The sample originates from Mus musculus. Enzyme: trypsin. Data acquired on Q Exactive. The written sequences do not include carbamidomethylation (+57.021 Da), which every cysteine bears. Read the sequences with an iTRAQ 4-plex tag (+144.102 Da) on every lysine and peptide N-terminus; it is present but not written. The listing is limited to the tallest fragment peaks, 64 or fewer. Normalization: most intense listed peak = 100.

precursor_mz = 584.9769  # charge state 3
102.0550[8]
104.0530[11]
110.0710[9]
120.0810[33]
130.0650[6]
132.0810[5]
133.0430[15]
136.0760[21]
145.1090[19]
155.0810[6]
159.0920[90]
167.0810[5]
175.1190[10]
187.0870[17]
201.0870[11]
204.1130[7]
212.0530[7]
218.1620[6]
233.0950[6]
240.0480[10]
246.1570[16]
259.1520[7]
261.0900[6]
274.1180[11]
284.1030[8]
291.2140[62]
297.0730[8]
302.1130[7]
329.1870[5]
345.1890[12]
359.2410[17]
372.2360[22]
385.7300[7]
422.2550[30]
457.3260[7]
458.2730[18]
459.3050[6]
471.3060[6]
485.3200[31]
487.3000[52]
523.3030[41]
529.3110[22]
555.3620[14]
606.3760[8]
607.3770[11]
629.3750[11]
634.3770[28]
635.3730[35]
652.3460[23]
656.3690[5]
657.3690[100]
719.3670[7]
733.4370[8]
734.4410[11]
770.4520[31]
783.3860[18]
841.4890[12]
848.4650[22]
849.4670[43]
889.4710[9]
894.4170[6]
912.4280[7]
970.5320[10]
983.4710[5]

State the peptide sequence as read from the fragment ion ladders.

For the precursor at m/z 584.9769 in charge state 3+, the neutral mass is 1751.909 Da.

The y series is read from the C-terminus and starts from water plus a proton (19.018):
y1 291.2140: +272.1962 = K(+144.10)
y2 422.2550: +131.0410 = M
y3 523.3030: +101.0480 = T
y4 652.3460: +129.0430 = E
y5 783.3860: +131.0400 = M
y6 912.4280: +129.0420 = E
y7 983.4710: +71.0430 = A
The whole peptide (MH+) lies 769.45 above the last y ion, matching a gap, left open

b ions in order from the N-terminus, measured from a proton (1.007):
b2 345.1890: +344.1817 = a gap consistent with A + E, after taking off the terminal +144.10
b3 458.2730: +113.0840 = L/I
b4 529.3110: +71.0380 = A
b(n) 657.3690: +128.0580 = a gap consistent with Q, or A + G
b(n) 770.4520: +113.0830 = L/I
b(n) 841.4890: +71.0370 = A
b(n) 970.5320: +129.0430 = E

Result: <344.1817>LA<128.0580>LAEMETMK, incomplete where a mass is shown. Leu and Ile weigh the same, so both are written L.

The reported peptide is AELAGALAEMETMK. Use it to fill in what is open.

(+144.10)-AE accounts for the 344.1817 gap (calc. 344.182).
GA accounts for the 128.0580 gap (calc. 128.059).
Peptide mass: 1751.904 Da (calculated).

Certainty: confident, 99%
Annotated peaks: 291.2140 [y1], 422.2550 [y2], 523.3030 [y3], 652.3460 [y4], 783.3860 [y5], 912.4280 [y6], 983.4710 [y7], 345.1890 [b2], 458.2730 [b3], 529.3110 [b4], 657.3690 [b6], 770.4520 [b7], 841.4890 [b8], 970.5320 [b9], 894.4170 [y6-H2O], 629.3750 [a6], 102.0550 [imm(E)], 104.0530 [imm(M)], 145.1090 [whole tag]